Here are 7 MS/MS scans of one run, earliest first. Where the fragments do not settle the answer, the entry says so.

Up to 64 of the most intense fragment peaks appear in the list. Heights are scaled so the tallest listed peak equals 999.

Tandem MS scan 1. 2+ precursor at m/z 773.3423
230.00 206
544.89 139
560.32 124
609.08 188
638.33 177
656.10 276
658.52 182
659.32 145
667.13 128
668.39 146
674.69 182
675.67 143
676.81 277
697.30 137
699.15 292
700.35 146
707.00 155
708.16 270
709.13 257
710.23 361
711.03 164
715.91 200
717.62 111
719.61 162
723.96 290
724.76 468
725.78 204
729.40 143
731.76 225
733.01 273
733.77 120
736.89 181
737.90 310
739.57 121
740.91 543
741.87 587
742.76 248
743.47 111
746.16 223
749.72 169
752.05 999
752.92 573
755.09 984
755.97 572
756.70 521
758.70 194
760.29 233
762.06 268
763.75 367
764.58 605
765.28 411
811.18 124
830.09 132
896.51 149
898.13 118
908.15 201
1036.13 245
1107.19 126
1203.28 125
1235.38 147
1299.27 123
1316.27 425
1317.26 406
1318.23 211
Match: YM[+15.9949]QAGAEAVHGANPN 98%
Cleavage: one end was not made by the enzyme
Marked peaks: y2 230.00; y6 609.08; y7 708.16; y8-NH3 762.06; p-H2O 2+ 764.58; y9 908.15; y11 1036.13; y12 1107.19; y13 1235.38; b13-NH3 1299.27; b13 1316.27; b13 isotope 1317.26

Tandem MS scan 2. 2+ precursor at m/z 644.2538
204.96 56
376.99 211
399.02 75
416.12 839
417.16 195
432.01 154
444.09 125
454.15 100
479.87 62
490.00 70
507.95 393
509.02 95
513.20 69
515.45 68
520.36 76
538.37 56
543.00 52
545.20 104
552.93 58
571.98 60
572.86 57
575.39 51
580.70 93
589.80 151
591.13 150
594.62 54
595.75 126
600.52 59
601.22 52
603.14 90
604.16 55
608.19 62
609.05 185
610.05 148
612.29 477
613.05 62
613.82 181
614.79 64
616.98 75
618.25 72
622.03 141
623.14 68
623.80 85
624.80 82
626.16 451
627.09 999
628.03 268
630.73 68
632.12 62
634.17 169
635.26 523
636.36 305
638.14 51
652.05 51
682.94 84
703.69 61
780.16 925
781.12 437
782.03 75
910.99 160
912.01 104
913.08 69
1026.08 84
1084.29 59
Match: M[+15.9949]GGDMPGGDYSGK 99%
Cleavage: one end was not made by the enzyme
Marked peaks: b2 204.96; b4 376.99; y4 454.15; b5-H2O 490.00; b5 507.95; b5 isotope 509.02; y6-H2O 608.19; y6-NH3 609.05; y6 626.16; p-H2O 2+ 635.26; y8 780.16; y8 isotope 781.12; b11 1084.29

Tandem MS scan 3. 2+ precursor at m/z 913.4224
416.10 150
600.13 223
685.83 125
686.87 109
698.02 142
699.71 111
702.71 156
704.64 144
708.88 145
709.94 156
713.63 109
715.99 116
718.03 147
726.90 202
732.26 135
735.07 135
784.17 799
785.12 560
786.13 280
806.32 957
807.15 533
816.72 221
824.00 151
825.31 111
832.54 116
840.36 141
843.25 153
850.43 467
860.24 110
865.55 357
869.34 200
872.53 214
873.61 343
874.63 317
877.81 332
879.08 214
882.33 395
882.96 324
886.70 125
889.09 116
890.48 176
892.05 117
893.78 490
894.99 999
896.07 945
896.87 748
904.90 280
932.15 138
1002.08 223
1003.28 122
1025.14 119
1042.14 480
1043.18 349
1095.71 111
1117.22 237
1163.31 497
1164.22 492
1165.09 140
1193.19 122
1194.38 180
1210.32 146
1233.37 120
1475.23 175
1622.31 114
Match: LTHGGENN[+0.9840]AFPSPSPDGK 85% or LTHGGEN[+0.9840]NAFPSPSPDGK 10%
Localization is not certain.
Marked peaks, taking the likeliest candidate: y4 416.10; y6 600.13; b7 708.88; y8 784.17; y16 2+ 806.32; b8 824.00; b9 894.99; y10 1002.08; b10-NH3 1025.14; b10 1042.14; b10 isotope 1043.18; y11 1117.22; b16 1622.31

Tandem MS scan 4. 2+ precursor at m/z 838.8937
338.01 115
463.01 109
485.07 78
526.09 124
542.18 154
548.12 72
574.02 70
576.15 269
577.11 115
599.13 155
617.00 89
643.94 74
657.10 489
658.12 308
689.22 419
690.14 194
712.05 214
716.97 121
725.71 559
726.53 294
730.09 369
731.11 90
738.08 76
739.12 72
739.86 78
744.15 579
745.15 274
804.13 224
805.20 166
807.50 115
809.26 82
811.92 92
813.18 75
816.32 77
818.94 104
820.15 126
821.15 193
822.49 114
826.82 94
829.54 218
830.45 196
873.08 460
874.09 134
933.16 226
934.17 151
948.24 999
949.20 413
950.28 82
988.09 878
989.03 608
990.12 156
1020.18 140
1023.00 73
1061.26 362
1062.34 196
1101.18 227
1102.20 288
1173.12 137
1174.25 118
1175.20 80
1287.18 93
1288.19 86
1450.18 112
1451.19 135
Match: ILYDAIDESN[+0.9840]GFYR 98%
Marked peaks: y2 338.01; y3 485.07; y4 or y9-H2O 2+ 542.18; a5 548.12; b5 576.15; b5 isotope 577.11; y11 2+ 643.94; y5 657.10; b6 689.22; b6 isotope 690.14; y12 2+ 725.71; y6 744.15; y6 isotope 745.15; b7 804.13; p-H2O 2+ 829.54; y7 873.08; y7 isotope 874.09; b8 933.16; b8 isotope 934.17; y8 988.09; y8 isotope 989.03; b9 1020.18; y9 1101.18; y11 1287.18; y11 isotope 1288.19; y12 1450.18

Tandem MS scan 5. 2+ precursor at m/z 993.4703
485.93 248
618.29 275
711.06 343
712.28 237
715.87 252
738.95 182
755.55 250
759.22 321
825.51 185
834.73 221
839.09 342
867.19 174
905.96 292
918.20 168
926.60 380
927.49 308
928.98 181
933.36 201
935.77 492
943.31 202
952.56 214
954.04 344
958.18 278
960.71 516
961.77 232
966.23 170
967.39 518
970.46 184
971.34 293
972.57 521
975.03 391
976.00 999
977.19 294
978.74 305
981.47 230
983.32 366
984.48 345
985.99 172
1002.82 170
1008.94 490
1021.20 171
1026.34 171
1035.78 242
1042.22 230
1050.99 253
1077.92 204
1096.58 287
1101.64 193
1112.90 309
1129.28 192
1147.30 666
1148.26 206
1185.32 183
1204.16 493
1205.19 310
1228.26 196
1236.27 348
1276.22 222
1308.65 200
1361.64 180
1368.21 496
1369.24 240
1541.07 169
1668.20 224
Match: no confident match

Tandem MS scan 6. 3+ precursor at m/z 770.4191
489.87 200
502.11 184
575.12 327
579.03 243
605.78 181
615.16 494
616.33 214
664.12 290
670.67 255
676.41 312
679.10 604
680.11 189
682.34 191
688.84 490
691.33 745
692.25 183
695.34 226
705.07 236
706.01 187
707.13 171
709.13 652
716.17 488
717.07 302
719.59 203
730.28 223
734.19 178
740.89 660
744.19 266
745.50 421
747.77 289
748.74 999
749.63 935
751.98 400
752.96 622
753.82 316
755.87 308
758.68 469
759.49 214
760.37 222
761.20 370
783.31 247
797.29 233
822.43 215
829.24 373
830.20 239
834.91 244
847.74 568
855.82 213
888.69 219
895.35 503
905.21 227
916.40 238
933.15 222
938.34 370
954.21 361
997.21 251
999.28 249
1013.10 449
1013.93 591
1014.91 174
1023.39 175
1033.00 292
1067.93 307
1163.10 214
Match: ALVPVAN[+0.9840]GTEPMEAVITIDVLR 70%
Marked peaks: y4 502.11; y5 615.16; y5 isotope 616.33; y12 2+ 679.10; b14-H2O 2+ 682.34; b14 2+ 691.33; y6 716.17; b15 2+ 740.89; b16 2+ 797.29; y15 2+ 822.43; y7 829.24; y7 isotope 830.20; b17 2+ 847.74; y9 999.28; y19 2+ 1013.93; b21 2+ 1067.93

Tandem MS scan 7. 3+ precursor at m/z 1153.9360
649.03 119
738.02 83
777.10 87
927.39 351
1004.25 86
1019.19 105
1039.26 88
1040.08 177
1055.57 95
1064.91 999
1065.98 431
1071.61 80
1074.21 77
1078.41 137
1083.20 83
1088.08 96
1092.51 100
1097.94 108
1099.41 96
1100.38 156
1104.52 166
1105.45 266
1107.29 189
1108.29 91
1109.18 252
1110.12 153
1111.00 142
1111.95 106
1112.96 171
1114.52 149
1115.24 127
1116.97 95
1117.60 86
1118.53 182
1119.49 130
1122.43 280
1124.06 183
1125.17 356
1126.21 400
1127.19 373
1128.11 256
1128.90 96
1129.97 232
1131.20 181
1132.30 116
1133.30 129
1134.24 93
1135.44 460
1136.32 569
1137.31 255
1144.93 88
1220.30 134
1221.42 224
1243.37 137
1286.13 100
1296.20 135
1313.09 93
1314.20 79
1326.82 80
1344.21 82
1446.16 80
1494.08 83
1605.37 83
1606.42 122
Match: no reliable match

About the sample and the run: Enzyme used for proteolysis: trypsin. Frag. method: CID. Fragments were measured at unit resolution, so match them within 0.5 m/z.